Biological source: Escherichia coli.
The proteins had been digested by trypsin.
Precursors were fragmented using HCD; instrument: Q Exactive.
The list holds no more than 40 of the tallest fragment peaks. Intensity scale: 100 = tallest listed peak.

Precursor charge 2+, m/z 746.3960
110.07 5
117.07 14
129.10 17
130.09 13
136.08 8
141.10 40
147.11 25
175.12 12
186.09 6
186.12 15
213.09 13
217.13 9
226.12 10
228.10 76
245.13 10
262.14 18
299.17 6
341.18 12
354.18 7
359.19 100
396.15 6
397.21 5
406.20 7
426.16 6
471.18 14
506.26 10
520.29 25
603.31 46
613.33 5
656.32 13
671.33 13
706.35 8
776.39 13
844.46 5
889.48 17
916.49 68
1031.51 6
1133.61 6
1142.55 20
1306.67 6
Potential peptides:
#1 K[Carbamidomethyl]GQIEYIPFPDK - 40%
#2 [Carbamidomethyl]-KGQIEYIPFPDK - 30%
Ions assigned for the first candidate:
110.07 5 ?
117.07 14 ?
129.10 17 y1-H2O
130.09 13 y1-NH3
136.08 8 immonium Y
141.10 40 ?
147.11 25 y1
175.12 12 ?
186.09 6 int(GQ)
186.12 15 ?
213.09 13 int(PD)
217.13 9 int(PF-CO)
226.12 10 b2-NH3
228.10 76 ?
245.13 10 int(PF)
262.14 18 y2
299.17 6 int(GQI)
341.18 12 y3-H2O
354.18 7 b3-NH3
359.19 100 y3
396.15 6 ?
397.21 5 ?
406.20 7 int(IEY)
426.16 6 ?
471.18 14 ?
506.26 10 y4
520.29 25 ?
603.31 46 y5
613.33 5 b5
656.32 13 ?
671.33 13 ?
706.35 8 ?
776.39 13 b6
844.46 5 ?
889.48 17 b7
916.49 68 ?
1031.51 6 ?
1133.61 6 b9
1142.55 20 ?
1306.67 6 y11